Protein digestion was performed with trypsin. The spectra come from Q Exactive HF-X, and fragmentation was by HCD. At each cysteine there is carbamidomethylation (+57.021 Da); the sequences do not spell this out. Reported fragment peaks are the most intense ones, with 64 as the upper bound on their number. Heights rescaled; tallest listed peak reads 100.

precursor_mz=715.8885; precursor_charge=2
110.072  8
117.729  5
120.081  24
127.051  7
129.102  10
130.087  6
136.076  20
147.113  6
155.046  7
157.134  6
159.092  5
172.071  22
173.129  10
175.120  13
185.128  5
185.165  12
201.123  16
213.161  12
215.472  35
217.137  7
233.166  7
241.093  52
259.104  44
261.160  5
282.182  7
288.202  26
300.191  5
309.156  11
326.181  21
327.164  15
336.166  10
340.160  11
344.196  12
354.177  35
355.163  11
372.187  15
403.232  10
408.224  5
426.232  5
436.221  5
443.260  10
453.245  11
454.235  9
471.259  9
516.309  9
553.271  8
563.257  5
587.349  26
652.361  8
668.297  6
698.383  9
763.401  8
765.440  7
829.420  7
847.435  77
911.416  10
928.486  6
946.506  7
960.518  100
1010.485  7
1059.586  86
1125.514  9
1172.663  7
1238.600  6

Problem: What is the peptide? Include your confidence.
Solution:
#1 GNSIVIMEALDRI	near certain, 99%

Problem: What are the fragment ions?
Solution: 288.20 [y(2)+] | 403.23 [y(3)+] | 516.31 [y(4)+] | 587.35 [y(5)+] | 847.44 [y(7)+] | 960.52 [y(8)+] | 1059.59 [y(9)+] | 1172.66 [y(10)+] | 172.07 [b(2)+] | 259.10 [b(3)+] | 372.19 [b(4)+] | 471.26 [b(5)+] | 698.38 [y(6)-H2O+] | 829.42 [y(7)-H2O+] | 155.05 [b(2)-NH3+] | 241.09 [b(3)-H2O+] | 354.18 [b(4)-H2O+] | 355.16 [b(4)-NH3+] | 453.25 [b(5)-H2O+] | 454.24 [b(5)-NH3+] | 443.26 [a(5)+] | 157.13 [AL-CO internal] | 173.13 [SI-CO internal] | 185.13 [AL internal] | 185.17 [IV-CO internal] | 201.12 [SI internal] | 213.16 [IV internal] | 282.18 [SIV-H2O internal] | 300.19 [SIV internal]

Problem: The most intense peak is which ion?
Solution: m/z 960.518 is labelled y(8)+, which refers to the last 8 residues (IMEALDRI), charge 1+.

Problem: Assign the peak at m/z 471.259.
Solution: m/z 471.259 is due to b(5)+, that is, the first 5 residues (GNSIV), charge 1+.